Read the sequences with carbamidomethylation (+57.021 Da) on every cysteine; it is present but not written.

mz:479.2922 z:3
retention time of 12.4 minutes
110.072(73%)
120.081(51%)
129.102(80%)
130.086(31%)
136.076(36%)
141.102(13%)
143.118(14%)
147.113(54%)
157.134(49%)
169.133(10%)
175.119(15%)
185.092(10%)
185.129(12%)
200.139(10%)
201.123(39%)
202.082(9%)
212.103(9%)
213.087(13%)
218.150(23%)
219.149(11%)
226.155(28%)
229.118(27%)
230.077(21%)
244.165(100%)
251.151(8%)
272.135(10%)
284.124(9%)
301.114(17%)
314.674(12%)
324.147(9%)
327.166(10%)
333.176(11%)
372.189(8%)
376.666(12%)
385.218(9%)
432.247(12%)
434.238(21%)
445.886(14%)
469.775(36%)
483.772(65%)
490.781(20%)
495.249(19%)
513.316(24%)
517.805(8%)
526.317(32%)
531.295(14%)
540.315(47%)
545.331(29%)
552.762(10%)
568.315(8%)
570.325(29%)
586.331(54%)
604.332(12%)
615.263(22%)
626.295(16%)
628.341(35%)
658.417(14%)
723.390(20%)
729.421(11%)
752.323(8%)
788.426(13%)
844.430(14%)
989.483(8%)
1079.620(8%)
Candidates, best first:
1. RDLKPGEAVIIPK (secure)
PTMs: none
Elemental formula: C65H114N18O18
Calculated mass: 1434.8558 Da
Precursor mass error: -0.7 ppm
Protein match: Amidophosphoribosyltransferase (ADE4, P04046)
Protein positions: 226-238
Measured neutral mass: 1434.855 Da
What each peak is: 129.102 [y1-H2O]; 130.086 [y1-NH3]; 147.113 [y1]; 226.155 [y2-H2O]; 244.165 [y2]; 272.135 [b2]; 284.124 [int. PGE]; 385.218 [b3]; 434.238 [b8^2+]; 483.772 [b9^2+]; 513.316 [b4]; 540.315 [b10^2+]; 1079.620 [b10]

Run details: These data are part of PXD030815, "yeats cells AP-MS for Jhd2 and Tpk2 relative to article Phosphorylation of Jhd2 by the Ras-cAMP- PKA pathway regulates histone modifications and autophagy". The sample analysed here came from Saccharomyces cerevisiae. Sample conditions: material: affinity-purified protein complexes from cell lysate; medium: YPD rich medium; time: grown to OD600 1.0; extract: anti-FLAG or IgG bead affinity purification, on-bead trypsin digest. For digestion, trypsin was used. How were the spectra acquired? On Q Exactive HF, using HCD.